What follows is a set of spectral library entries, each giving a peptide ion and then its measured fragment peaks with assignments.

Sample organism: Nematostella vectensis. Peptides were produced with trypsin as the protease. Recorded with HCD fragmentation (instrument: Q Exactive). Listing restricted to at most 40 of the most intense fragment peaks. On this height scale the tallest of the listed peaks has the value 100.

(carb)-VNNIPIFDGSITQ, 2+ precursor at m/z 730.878
mz=104.054 height=4
mz=104.108 height=4
mz=115.087 height=5 assignment=a1
mz=120.081 height=18 assignment=imm(F)
mz=130.050 height=7 assignment=y1-NH3
mz=143.082 height=6 assignment=b1
mz=147.077 height=8 assignment=y1
mz=159.092 height=7
mz=173.092 height=4
mz=183.150 height=3
mz=201.124 height=5
mz=220.037 height=7
mz=227.140 height=22
mz=229.094 height=19
mz=233.150 height=3
mz=247.374 height=3
mz=248.125 height=27 assignment=y2
mz=257.125 height=13 assignment=b2
mz=286.177 height=20
mz=296.161 height=100
mz=297.161 height=7
mz=300.171 height=7
mz=314.171 height=39
mz=319.938 height=4
mz=343.174 height=4 assignment=a3
mz=371.169 height=27 assignment=b3
mz=373.211 height=4
mz=402.944 height=3
mz=409.246 height=89
mz=427.255 height=40
mz=439.234 height=4 assignment=internal NNIP
mz=456.259 height=4 assignment=a4
mz=473.241 height=8 assignment=internal PIFD
mz=484.254 height=6 assignment=b4
mz=498.293 height=19
mz=617.291 height=5 assignment=internal PIFDGS
mz=712.433 height=9
mz=784.213 height=3
mz=908.172 height=4
mz=977.495 height=6 assignment=y9
Confidence in the match: 0.85